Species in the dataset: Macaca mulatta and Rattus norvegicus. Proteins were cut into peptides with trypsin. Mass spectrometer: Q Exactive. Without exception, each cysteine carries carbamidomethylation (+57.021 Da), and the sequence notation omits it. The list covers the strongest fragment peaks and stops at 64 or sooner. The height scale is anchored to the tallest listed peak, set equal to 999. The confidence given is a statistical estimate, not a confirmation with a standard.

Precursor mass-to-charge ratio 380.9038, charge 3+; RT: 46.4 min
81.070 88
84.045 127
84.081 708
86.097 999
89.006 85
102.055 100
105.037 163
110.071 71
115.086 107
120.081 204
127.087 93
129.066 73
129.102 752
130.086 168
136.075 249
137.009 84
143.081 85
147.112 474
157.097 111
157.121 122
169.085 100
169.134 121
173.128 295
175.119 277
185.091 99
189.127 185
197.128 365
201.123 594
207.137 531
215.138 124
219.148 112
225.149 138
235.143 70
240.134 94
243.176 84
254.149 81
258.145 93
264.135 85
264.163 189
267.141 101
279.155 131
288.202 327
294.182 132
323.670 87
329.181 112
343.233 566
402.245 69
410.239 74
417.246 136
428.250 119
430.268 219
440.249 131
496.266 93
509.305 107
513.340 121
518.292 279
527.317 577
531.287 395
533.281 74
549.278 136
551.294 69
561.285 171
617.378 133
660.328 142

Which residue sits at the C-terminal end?
Lysine, symbol K.

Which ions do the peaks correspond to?
84.081 is immonium K-NH3; 86.097 is immonium L/I; 129.102 is y1-H2O+; 130.086 is y1-NH3+; 147.112 is y1+; 264.163 is y5++; 343.233 is y3+; 430.268 is y4+; 509.305 is y5-H2O+; 513.340 is b5+; 527.317 is y5+

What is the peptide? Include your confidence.
LKATVTPSPVK
Assignment confidence: very strong, 99%

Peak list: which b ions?
b5.

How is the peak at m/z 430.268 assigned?
The peak at m/z 430.268 comes from y4+, that is, the last 4 residues (SPVK), charge 1+.

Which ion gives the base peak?
Ion: immonium L/I. m/z: 86.097. Corresponds to the immonium ion of leucine or isoleucine.